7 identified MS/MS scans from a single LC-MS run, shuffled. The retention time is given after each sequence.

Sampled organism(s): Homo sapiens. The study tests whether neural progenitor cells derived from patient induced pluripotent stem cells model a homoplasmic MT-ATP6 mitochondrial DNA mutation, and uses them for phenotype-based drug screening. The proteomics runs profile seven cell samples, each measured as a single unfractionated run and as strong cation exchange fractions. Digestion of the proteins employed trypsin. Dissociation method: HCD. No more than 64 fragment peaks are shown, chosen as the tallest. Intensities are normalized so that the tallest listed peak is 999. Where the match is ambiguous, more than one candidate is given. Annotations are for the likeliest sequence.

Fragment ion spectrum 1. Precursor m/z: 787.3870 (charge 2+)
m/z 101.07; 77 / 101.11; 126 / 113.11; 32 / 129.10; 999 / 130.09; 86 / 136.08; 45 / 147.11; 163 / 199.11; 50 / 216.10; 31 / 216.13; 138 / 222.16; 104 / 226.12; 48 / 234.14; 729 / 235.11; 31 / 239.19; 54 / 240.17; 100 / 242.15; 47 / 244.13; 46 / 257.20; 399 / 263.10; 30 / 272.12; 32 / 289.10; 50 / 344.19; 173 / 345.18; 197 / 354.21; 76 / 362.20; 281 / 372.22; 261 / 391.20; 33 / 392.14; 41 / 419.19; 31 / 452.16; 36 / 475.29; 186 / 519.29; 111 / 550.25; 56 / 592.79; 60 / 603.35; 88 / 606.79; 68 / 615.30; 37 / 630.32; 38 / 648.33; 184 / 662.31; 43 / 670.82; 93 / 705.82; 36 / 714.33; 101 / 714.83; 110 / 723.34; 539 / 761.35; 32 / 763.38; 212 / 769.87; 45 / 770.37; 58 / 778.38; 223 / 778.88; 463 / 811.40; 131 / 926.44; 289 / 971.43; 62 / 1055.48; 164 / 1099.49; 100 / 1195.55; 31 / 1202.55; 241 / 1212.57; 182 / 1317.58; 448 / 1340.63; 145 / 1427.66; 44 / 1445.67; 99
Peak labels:
147.11: y1
234.14: y2
362.20: y3
475.29: y4
603.35: y5
763.38: y6
926.44: y7
1055.48: y8
1202.55: y9
1317.58: y10
1445.67: y11
723.34: y11++
257.20: b2
372.22: b3
519.29: b4
648.33: b5
811.40: b6
971.43: b7
1099.49: b8
550.25: b8++
1212.57: b9
606.79: b9++
1340.63: b10
670.82: b10++
1427.66: b11
714.33: b11++
129.10: y1-H2O
130.09: y1-NH3
216.13: y2-H2O
344.19: y3-H2O
345.18: y3-NH3
714.83: y11-NH3++
239.19: b2-H2O
240.17: b2-NH3
354.21: b3-H2O
630.32: b5-H2O
1195.55: b9-NH3
662.31: b10-NH3++
705.82: b11-NH3++
101.11: a1
778.38: parent-H2O++
778.88: parent-NH3++
216.10: int QS
235.11: int DF-CO
242.15: int QL
244.13: int KD
263.10: int DF
289.10: int C(+57.02)Q
391.20: int KDF
392.14: int DFE
452.16: int YC(+57.02)Q
101.07: immonium Q
136.08: immonium Y
Top candidate: KKDFEYC(+57.02)QLQSK, 99%
RT: 25.7 min

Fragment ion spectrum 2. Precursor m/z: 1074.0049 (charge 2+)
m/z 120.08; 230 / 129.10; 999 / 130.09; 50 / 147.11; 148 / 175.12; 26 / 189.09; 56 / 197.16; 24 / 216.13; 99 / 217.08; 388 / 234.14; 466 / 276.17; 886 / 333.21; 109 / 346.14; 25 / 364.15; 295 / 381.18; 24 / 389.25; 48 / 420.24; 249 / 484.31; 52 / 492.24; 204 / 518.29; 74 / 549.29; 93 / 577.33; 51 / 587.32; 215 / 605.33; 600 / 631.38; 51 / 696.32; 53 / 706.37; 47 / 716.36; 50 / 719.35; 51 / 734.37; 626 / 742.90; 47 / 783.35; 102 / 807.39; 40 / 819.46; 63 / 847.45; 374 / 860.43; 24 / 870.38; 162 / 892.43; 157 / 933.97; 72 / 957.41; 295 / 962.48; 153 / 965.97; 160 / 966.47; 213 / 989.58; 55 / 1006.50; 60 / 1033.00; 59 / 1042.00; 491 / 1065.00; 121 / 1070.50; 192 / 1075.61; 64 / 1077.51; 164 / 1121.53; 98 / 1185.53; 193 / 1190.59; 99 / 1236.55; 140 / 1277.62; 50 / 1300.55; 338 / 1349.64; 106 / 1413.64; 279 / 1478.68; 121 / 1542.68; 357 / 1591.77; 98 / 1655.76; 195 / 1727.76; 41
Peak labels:
147.11: y1
234.14: y2
333.21: y3
420.24: y4
549.29: y5
696.32: y6
783.35: y7
870.38: y8
957.41: y9
1070.50: y10
1185.53: y11
1300.55: y12
1413.64: y13
1542.68: y14
1655.76: y15
892.43: y16++
965.97: y17++
217.08: b2
364.15: b3
492.24: b4
605.33: b5
734.37: b6
847.45: b7
962.48: b8
1077.51: b9
1190.59: b10
1277.62: b11
1727.76: b15
129.10: y1-H2O
130.09: y1-NH3
216.13: y2-H2O
719.35: y7-CH4SO
1006.50: y10-CH4SO
1121.53: y11-CH4SO
1236.55: y12-CH4SO
1349.64: y13-CH4SO
1478.68: y14-CH4SO
1591.77: y15-CH4SO
860.43: y16-CH4SO++
933.97: y17-CH4SO++
346.14: b3-H2O
587.32: b5-H2O
716.36: b6-H2O
189.09: a2
577.33: a5
706.37: a6
819.46: a7
1042.00: parent-CH4SO++
1065.00: parent-H2O++
276.17: int FK
389.25: int FKL
484.31: int KLEI
518.29: int EFKL
120.08: immonium F
966.47: y17++ isotope
Top candidate: SEFKLEIDDLSSSM(+15.99)ESVSK, 99%
RT: 86.3 min

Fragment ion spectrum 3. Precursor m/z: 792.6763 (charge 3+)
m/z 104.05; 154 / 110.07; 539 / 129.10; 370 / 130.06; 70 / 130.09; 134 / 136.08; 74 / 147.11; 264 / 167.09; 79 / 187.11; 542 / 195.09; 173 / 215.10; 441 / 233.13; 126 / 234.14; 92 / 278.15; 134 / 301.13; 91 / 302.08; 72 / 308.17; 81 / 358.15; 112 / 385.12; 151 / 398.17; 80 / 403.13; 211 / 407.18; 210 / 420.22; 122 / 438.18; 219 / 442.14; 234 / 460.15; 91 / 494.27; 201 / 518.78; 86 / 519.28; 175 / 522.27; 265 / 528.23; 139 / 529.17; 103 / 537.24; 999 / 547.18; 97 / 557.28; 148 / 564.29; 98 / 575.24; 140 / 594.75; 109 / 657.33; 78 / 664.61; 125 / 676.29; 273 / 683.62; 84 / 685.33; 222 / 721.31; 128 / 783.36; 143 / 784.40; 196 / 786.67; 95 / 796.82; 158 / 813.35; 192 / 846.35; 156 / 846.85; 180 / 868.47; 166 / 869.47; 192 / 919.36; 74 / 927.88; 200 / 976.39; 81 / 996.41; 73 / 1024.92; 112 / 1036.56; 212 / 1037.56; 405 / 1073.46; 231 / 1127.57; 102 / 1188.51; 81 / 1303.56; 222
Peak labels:
147.11: y1
278.15: y2
438.18: y3
575.24: y4
676.29: y5
813.35: y6
407.18: y6++
1073.46: y8
537.24: y8++
594.75: y9++
796.82: y13++
846.35: y14++
927.88: y15++
996.41: y16++
1024.92: y17++
683.62: y17+++
721.31: y18+++
215.10: b2
522.27: b5
685.33: b6
784.40: b7
1303.56: b12
129.10: y1-H2O
130.09: y1-NH3
398.17: y6-H2O++
528.23: y8-H2O++
919.36: y15-NH3++
187.11: a2
494.27: a5
657.33: a6
786.67: parent-H2O+++
1188.51: parent++
167.09: int GH-CO
195.09: int GH
301.13: int HY
308.17: int LGH
358.15: int GHY
104.05: immonium M
110.07: immonium H
136.08: immonium Y
846.85: y14++ isotope
Top candidate: DVLGHYVGSMEDPYHTHC(+57.02)MK, 99%
RT: 63.9 min

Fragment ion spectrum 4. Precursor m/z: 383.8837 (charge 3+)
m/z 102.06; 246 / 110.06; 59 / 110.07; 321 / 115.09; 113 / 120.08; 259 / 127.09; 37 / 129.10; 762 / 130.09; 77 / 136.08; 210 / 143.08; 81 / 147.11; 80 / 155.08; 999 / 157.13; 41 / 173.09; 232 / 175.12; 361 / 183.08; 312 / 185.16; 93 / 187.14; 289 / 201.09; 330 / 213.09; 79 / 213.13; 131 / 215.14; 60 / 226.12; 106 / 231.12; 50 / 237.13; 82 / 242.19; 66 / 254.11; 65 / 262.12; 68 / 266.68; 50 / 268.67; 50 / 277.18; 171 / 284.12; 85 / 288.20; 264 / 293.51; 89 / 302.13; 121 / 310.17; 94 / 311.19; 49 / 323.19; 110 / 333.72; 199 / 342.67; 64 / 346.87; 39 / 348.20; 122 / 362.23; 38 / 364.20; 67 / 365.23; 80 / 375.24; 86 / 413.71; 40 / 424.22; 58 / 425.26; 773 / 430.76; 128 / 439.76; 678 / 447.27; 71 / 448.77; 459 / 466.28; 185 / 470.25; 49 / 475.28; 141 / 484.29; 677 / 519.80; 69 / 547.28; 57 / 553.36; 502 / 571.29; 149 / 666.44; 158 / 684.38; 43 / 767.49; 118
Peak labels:
175.12: y1
288.20: y2
425.26: y3
213.13: y3++
553.36: y4
277.18: y4++
666.44: y5
333.72: y5++
767.49: y6
448.77: y7++
484.29: y8++
323.19: y8+++
519.80: y9++
346.87: y9+++
183.08: b2
254.11: b3
268.67: y4-NH3++
375.24: y6-H2O++
439.76: y7-H2O++
475.28: y8-H2O++
155.08: a2
226.12: a3
115.09: int AA-CO
143.08: int AA
173.09: int AE-CO
187.14: int TL-CO
201.09: int AE
215.14: int TL
242.19: int LK
284.12: int AET-H2O
302.13: int AET
102.06: immonium E
110.07: immonium H
Top candidate: (-17.03)-QAAETLKHLR, 99%
RT: 34.9 min

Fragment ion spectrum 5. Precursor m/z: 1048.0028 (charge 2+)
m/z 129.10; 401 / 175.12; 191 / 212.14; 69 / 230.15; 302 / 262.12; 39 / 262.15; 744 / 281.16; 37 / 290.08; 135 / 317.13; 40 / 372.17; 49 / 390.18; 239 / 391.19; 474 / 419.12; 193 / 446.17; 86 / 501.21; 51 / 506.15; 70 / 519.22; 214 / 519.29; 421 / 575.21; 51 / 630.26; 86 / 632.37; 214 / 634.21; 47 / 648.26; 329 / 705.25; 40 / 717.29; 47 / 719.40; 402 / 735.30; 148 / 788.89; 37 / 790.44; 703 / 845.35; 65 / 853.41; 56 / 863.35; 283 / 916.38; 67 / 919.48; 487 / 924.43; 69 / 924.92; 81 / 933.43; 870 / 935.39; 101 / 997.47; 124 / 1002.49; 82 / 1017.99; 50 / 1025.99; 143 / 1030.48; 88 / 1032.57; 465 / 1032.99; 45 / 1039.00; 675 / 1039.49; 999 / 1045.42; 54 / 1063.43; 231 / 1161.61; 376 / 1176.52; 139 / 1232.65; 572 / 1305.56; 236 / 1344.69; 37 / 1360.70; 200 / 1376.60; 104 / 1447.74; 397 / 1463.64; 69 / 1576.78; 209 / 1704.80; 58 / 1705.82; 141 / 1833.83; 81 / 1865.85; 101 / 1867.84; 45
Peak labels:
175.12: y1
262.15: y2
391.19: y3
519.29: y4
632.37: y5
719.40: y6
790.44: y7
919.48: y8
1032.57: y9
1161.61: y10
1232.65: y11
1360.70: y12
1447.74: y13
1576.78: y14
788.89: y14++
1705.82: y15
853.41: y15++
1865.85: y16
933.43: y16++
997.47: y17++
230.15: b2
390.18: b3
519.22: b4
648.26: b5
735.30: b6
863.35: b7
1063.43: b9
1176.52: b10
1305.56: b11
1376.60: b12
1463.64: b13
1704.80: b15
1833.83: b16
924.43: y16-H2O++
924.92: y16-NH3++
212.14: b2-H2O
372.17: b3-H2O
501.21: b4-H2O
630.26: b5-H2O
717.29: b6-H2O
845.35: b7-H2O
916.38: b8-H2O
1045.42: b9-H2O
1039.00: parent-H2O++
1039.49: parent-NH3++
290.08: int C(+57.02)E
419.12: int C(+57.02)EE
506.15: int C(+57.02)EES
Top candidate: TKC(+57.02)EESQAELEASLKESR, 99%
RT: 33.4 min

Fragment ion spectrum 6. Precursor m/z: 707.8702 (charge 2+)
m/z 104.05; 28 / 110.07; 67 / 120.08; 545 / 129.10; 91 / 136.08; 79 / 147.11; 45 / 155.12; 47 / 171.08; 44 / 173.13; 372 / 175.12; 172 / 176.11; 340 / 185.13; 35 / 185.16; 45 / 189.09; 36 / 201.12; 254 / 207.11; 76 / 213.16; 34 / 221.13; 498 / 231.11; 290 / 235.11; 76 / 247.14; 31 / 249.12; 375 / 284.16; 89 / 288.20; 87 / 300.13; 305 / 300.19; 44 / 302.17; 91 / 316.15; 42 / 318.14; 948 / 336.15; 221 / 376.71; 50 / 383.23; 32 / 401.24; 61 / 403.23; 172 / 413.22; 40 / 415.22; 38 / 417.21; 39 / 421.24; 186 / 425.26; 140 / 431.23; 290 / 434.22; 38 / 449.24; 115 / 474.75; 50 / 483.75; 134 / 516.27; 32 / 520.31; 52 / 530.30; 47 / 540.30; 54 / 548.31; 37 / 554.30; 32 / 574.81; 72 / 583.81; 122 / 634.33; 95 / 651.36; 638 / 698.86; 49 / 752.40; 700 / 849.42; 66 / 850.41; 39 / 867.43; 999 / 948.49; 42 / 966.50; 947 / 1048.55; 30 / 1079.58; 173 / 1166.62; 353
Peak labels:
175.12: y1
288.20: y2
425.26: y3
554.30: y4
651.36: y5
752.40: y6
376.71: y6++
867.43: y7
434.22: y7++
966.50: y8
483.75: y8++
1079.58: y9
540.30: y9++
1166.62: y10
583.81: y10++
634.33: y11++
249.12: b2
336.15: b3
449.24: b4
548.31: b5
849.42: y7-H2O
850.41: y7-NH3
948.49: y8-H2O
474.75: y8-H2O++
574.81: y10-H2O++
231.11: b2-H2O
318.14: b3-H2O
431.23: b4-H2O
530.30: b5-H2O
221.13: a2
421.24: a4
520.31: a5
698.86: parent-H2O++
171.08: int TS-H2O
173.13: int SI-CO
185.16: int IV-CO
189.09: int TS
201.12: int SI
213.16: int IV
284.16: int TSI-H2O
300.19: int SIV
302.17: int TSI
316.15: int VDT
401.24: int TSIV
415.22: int SIVD
110.07: immonium H
120.08: immonium F
Top candidate: FTSIVDTPEHLR, 99%
RT: 56.7 min

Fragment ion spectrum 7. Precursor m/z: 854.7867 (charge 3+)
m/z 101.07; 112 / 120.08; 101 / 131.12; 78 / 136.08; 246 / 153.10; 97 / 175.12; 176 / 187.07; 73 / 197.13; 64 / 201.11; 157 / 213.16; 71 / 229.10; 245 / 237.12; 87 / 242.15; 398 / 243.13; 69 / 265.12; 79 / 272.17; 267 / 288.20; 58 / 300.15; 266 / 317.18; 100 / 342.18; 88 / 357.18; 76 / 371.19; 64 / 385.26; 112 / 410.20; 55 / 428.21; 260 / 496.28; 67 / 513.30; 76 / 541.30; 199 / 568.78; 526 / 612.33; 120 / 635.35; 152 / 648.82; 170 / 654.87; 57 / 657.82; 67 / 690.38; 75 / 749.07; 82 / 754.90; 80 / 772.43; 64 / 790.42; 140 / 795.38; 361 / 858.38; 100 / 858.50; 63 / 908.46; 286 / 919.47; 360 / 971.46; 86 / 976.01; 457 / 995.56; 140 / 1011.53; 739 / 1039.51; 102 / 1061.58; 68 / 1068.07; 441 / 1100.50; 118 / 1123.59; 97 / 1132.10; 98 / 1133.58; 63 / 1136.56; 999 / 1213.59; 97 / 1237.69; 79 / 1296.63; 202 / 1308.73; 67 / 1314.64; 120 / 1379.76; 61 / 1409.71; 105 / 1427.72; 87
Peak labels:
175.12: y1
288.20: y2
858.50: y7
995.56: y8
1237.69: y10
1308.73: y11
654.87: y11++
1379.76: y12
690.38: y12++
754.90: y13++
790.42: y14++
919.47: y16++
976.01: y17++
1011.53: y18++
1068.07: y19++
1132.10: y20++
187.07: b2
300.15: b3
428.21: b4
541.30: b5
612.33: b6
1123.59: y20-NH3++
410.20: b4-H2O
513.30: a5
357.18: int DIQ
101.07: immonium Q
Top candidate: ADIQLALEEAEAALEHEEAKILR, 99%
Likely interfering peptide: YTEMPHVIEITLPMLC(+57.02)SYLPR, 3+, precursor 855.10. Ions: b2 265.12, y2 272.17, y3 385.26, y5 635.35, y6 795.38, b7 858.38, y7 908.46, b8 971.46, y8 1039.51, b9 1100.50, y9 1136.56, b10 1213.59, b11 1314.64, b12 1427.72
RT: 175.7 min